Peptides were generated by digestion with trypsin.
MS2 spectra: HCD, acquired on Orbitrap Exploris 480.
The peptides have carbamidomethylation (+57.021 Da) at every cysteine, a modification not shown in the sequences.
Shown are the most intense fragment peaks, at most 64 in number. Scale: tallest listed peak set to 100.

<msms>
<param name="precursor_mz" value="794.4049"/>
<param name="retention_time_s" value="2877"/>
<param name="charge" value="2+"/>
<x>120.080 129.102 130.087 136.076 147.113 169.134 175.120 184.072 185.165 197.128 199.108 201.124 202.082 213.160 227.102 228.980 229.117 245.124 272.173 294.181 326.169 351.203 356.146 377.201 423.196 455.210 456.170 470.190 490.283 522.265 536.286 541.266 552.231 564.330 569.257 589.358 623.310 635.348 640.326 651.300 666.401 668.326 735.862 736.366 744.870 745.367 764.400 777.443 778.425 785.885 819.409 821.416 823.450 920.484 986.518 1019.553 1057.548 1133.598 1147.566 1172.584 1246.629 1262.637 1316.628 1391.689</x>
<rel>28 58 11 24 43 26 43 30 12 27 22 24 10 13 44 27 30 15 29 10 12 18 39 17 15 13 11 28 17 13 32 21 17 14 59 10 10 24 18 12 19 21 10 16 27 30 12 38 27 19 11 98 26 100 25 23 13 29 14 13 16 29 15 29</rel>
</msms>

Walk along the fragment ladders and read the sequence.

The precursor is at m/z 794.4049, its charge is 2+, and its neutral mass is 1586.795 Da.

y series, reading in from the C-terminus, initial value water plus a proton (19.018):
y1 147.113: +128.095 = K
y2 294.181: +147.068 = F
y3 351.203: +57.022 = G
y5 536.286: +185.083 = maybe A + N, or G + Q; order not shown
y6 635.348: +99.062 = V
y7 764.400: +129.052 = E
y8 821.416: +57.016 = G
y9 920.484: +99.068 = V
y10 1019.553: +99.069 = V
y11 1133.598: +114.045 = N
y12 1262.637: +129.039 = E
y13 1391.689: +129.052 = E
Intact peptide (MH+) less the final y ion: 196.11 = maybe P + V; order not shown

The b series is read from the N-terminus and starts from a proton (1.007):
b2 197.128: +196.121 = maybe P + V; order not shown
b3 326.169: +129.041 = E
b4 455.210: +129.041 = E
b5 569.257: +114.047 = N
b6 668.326: +99.069 = V

The steps fix <196.121>EENVVGEV<185.083>GFK, where a mass stands for residues that they leave open.

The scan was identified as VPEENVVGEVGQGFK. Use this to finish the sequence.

VP accounts for the 196.121 gap (calc. 196.121).
GQ accounts for the 185.083 gap (calc. 185.080).
The whole peptide comes to 1586.794 Da, against 1586.795 measured.

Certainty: 0.99
Annotation: 147.11 [y1] | 294.18 [y2] | 351.20 [y3] | 536.29 [y5] | 635.35 [y6] | 764.40 [y7] | 821.42 [y8] | 920.48 [y9] | 1019.55 [y10] | 1133.60 [y11] | 1262.64 [y12] | 1391.69 [y13] | 744.87 [y14++] | 197.13 [b2] | 326.17 [b3] | 455.21 [b4] | 569.26 [b5] | 668.33 [b6] | 129.10 [y1-H2O] | 130.09 [y1-NH3] | 623.31 [y12-NH3++] | 735.86 [y14-H2O++] | 552.23 [b5-NH3] | 651.30 [b6-NH3] | 169.13 [a2] | 541.27 [a5] | 640.33 [a6] | 785.89 [p-NH3++] | 199.11 [internal PE-CO] | 201.12 [internal EV-CO] | 227.10 [internal PE] | 229.12 [internal EV] | 356.15 [internal PEE] | 470.19 [internal PEEN] | 120.08 [immonium F] | 736.37 [y14-H2O++ M+1] | 745.37 [y14++ M+1]